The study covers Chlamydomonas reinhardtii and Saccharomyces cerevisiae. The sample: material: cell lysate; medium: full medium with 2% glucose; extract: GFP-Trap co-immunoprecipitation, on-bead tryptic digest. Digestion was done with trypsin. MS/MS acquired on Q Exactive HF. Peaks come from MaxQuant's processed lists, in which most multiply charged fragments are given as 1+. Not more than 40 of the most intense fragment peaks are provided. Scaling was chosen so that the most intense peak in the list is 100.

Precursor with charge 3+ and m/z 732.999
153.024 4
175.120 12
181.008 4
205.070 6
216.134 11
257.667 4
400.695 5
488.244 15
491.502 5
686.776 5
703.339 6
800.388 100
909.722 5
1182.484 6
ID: SKTSNEHNENQQPSQPSER [high, 90%]
Modified residues: none; Molecular formula: C86H137N31O37; Intensity explained: 79%; Cleavages seen: 5 of 18; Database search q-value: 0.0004; Observed mass: 2195.975 Da; Order taken from the database: S1-K2, T3-Q12, S14-Q15, P16-E18
Peak assignments: 175.120 -> y1, 216.134 -> b2, 400.695 -> y7²⁺, 488.244 -> y4, 703.339 -> y6, 800.388 -> y7